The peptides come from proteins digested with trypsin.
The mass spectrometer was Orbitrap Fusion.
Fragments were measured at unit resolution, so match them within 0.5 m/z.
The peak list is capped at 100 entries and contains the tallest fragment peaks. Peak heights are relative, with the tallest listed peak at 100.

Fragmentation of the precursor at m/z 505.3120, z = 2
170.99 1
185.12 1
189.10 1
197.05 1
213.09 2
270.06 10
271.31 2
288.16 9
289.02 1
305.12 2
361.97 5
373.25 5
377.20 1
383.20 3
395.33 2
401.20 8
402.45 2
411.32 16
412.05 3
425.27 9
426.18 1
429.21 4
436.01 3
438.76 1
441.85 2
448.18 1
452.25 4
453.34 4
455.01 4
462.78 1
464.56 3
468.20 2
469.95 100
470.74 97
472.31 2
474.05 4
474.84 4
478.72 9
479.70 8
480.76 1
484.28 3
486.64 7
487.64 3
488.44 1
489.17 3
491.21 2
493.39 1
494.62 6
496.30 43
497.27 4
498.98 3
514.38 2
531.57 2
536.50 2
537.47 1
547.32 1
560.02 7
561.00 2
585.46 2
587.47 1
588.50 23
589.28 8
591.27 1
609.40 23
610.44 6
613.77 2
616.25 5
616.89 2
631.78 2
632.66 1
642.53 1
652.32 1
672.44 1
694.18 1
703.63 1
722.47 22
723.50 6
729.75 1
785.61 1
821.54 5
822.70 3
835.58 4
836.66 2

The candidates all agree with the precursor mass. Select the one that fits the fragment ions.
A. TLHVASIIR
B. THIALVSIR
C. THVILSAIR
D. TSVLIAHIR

Best fit: D

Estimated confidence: 0.99
Fragment ions:
609.40	y5
722.47	y6 or b7
411.32	y7^2
270.06	b3-H2O
288.16	y2 or b3
425.27	y3
401.20	b4
610.44	y5 isotope
821.54	y7
373.25	a4
835.58	b8
822.70	y7 isotope
383.20	b4-H2O
514.38	b5
836.66	b8 isotope
426.18	y3 isotope